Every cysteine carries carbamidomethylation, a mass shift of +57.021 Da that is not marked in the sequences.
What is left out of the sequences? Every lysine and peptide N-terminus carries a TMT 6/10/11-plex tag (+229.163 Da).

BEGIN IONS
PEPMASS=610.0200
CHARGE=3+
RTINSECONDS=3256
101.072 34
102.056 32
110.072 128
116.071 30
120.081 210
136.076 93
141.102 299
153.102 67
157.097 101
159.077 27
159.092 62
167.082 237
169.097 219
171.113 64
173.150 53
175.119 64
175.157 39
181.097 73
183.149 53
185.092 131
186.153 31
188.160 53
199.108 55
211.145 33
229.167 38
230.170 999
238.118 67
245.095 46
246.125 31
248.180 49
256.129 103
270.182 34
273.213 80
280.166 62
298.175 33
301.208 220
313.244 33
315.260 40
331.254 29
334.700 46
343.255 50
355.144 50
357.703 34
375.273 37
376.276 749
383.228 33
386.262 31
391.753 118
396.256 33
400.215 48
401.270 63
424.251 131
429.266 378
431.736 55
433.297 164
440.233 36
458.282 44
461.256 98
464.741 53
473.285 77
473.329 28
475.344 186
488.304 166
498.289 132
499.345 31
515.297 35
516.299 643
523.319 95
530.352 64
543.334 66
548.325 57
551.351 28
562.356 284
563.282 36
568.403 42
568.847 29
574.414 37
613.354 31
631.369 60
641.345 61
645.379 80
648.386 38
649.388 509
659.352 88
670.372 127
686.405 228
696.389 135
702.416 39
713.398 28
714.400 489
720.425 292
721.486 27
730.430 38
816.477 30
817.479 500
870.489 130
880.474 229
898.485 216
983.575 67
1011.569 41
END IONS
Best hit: AQSPTPSLPASWK
Assignment confidence: 99%
Molecular formula: C78[13C]8H136N18[15N]2O23
Calculated monoisotopic mass: 1827.0296 Da
Precursor error: +4.7 ppm
Matched intensity: 70%
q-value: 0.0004
Organism: Mus musculus
Precursor neutral mass: 1827.038 Da
Order taken from the database: P6-S7
Annotated peaks: 376.276 (y1); 562.356 (y2); 649.388 (y3); 720.425 (y4); 817.479 (y5); 301.208 (b1); 429.266 (b2); 516.299 (b3); 613.354 (b4); 714.400 (b5); 898.485 (b7); 1011.569 (b8); 702.416 (y4-H2O); 498.289 (b3-H2O); 696.389 (b5-H2O); 880.474 (b7-H2O); 273.213 (a1); 401.270 (a2); 488.304 (a3); 686.405 (a5); 870.489 (a7); 983.575 (a8); 141.102 (int PA-CO); 157.097 (int SP-CO); 159.077 (int AS); 167.082 (int SP-H2O); 169.097 (int PA); 171.113 (int PT-CO); 181.097 (int PT-H2O); 183.149 (int LP-CO); 185.092 (int SP); 199.108 (int PT); 211.145 (int LP); 238.118 (int PAS-H2O); 256.129 (int PAS); 280.166 (int PSL-H2O); 298.175 (int PSL); 101.072 (imm(Q)); 159.092 (imm(W)); 230.170 (intact tag)

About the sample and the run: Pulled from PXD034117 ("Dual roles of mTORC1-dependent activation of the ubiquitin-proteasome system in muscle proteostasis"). The biological material was derived from Mus musculus. Sample conditions: material: skeletal muscle. Cleaved with trypsin. Spectra from Q Exactive HF.